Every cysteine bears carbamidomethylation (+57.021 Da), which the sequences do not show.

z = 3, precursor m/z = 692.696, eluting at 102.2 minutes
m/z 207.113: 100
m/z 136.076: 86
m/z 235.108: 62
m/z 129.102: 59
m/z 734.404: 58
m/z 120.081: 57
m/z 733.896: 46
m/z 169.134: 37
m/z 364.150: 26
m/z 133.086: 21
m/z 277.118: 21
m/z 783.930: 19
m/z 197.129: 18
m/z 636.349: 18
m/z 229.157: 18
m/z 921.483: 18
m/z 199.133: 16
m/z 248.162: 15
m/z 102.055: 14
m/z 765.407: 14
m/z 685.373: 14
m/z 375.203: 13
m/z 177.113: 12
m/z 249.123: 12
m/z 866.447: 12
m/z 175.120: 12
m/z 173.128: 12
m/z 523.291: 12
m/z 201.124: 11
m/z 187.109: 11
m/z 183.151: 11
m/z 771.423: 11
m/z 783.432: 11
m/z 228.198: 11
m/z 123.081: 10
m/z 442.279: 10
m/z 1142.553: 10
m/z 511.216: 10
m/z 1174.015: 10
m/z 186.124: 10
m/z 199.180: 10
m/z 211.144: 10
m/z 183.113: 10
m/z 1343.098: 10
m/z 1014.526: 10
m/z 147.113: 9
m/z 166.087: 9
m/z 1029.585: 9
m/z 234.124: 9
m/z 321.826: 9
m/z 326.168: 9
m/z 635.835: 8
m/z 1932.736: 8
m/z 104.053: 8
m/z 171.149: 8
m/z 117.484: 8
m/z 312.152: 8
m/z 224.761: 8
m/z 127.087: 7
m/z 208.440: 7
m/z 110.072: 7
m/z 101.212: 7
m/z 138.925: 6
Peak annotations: a2 at 207.11 | Imm-Y at 136.08 | b2 at 235.11 | y1-H2O at 129.10 | y12^2+ isotope at 734.40 | Imm-F at 120.08 | y12^2+ at 733.90 | internal VP-CO at 169.13 | b3 at 364.15 | internal EF at 277.12 | y13^2+ isotope at 783.93 | internal VP at 197.13 | y15^2+ at 921.48 | y2 at 248.16 | Imm-E at 102.06 | y6 at 765.41 | y11^2+ at 685.37 | internal FT at 249.12 | y7 at 866.45 | y4 at 523.29 | y13^2+ at 783.43 | y9 at 1142.55 | b4 at 511.22 | y1 at 147.11 | y10^2+ at 635.84
Assignment: AYEFVPVKEFTEIFQTK
Confidence: confident
Modified residues: none
Chemical formula: C100H146N20O28
Bonds covered: 12 of 16
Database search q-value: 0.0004
Residues the ladder does not order: A1-Y2, E9-F10, E12-I13, F14-Q15

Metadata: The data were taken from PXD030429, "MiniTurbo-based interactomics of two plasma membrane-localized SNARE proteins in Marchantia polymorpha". The sample derives from Marchantia polymorpha. Digest: trypsin. Which instrument and fragmentation? Q Exactive and HCD.